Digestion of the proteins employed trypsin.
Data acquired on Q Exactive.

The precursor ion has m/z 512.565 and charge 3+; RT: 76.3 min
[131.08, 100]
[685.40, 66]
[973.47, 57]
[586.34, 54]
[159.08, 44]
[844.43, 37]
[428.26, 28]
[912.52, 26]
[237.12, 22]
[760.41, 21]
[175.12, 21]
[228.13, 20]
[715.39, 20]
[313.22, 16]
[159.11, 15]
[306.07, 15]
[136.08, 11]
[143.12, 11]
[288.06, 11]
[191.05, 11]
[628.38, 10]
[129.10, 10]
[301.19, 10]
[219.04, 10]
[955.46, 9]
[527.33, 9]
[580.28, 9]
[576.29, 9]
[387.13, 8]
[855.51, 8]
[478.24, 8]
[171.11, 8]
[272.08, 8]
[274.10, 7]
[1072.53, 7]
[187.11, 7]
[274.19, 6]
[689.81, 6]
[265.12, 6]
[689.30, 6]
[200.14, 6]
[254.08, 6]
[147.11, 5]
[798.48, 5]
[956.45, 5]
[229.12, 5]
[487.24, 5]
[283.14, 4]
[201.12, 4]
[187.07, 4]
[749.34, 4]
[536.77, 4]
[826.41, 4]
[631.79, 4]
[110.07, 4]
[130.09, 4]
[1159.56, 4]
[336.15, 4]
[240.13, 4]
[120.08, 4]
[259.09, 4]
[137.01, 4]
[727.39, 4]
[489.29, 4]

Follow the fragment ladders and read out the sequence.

Precursor neutral mass is 1534.673 Da (m/z 512.565, charge state 3+).

For the y series, read from the C-terminus and start from water plus a proton (19.018):
y1 175.12: +156.10 = R
y3 489.29: +314.17 = tentatively K + W, order unknown
y4 586.34: +97.05 = P
y5 715.39: +129.05 = E
y6 844.43: +129.04 = E
y7 973.47: +129.04 = E
y8 1072.53: +99.06 = V
y9 1159.56: +87.03 = S
MH+ minus the last y ion: 376.12 = a gap of unknown composition

Here is the b series, read from the N-terminus and starting from a proton (1.007):
b2 159.08: +158.07 = tentatively A + S, or G + T, order unknown
b3 274.10: +115.02 = D

Across the two ladders, b 274.10 to the complement of y 1159.56: 103.03 = C

Putting the steps together: <gap 158.07>DCSVEEEP<gap 314.17>R. This is not a full sequence.

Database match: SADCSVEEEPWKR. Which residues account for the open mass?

158.07: SA, 158.069 by calculation
314.17: WK, 314.174 by calculation
Calculated mass 1534.672 Da; observed 1534.673 Da.

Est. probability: 0.99
Annotated peaks: a2 131.08, b2 159.08, int. SV-CO 159.11, y1 175.12, int. AD 187.07, int. SV 187.11, int. CS 191.05, int. VE-CO 201.12, int. DC 219.04, int. VE 229.12, int. EE 259.09, b3 274.10, int. DCS-H2O 288.06, int. DCS 306.07, y7-H2O 2+ 478.24, y7 2+ 487.24, y3 489.29, y8 2+ 536.77, y9 2+ 580.28, y4 586.34, y10 2+ 631.79, y11 2+ 689.30, y11 2+ iso1 689.81, y5 715.39, y6-H2O 826.41, y6 844.43, y7-H2O 955.46, y7-NH3 956.45, y7 973.47, y8 1072.53, y9 1159.56